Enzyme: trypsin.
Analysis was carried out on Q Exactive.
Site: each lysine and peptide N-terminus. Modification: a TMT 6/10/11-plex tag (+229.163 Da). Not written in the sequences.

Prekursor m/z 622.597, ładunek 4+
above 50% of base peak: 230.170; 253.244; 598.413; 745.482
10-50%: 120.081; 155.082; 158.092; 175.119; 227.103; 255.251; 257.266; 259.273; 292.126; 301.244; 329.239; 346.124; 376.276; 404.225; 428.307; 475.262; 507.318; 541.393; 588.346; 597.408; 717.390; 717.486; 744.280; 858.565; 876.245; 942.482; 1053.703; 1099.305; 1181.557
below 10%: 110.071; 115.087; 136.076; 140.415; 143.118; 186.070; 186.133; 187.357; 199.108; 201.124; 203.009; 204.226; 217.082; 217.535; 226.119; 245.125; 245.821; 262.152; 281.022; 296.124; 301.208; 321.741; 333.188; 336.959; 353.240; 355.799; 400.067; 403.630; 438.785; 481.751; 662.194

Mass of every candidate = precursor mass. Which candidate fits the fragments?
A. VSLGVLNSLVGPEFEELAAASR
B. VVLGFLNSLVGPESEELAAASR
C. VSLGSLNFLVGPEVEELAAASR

Candidate B.

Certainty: 99%
Assignments: 120.081 immonium F; 155.082 internal GP; 158.092 y1-NH3; 175.119 y1; 199.108 internal PE-CO; 201.124 internal SL; 217.082 internal ES; 227.103 internal PE; 230.170 intact tag; 245.125 y2-NH3; 262.152 y2; 301.244 a1; 329.239 b1; 333.188 y3; 346.124 internal ESE; 404.225 y4; 428.307 b2; 475.262 y5; 541.393 b3; 588.346 y6; 598.413 b4; 717.390 y7; 717.486 a5; 745.482 b5; 858.565 b6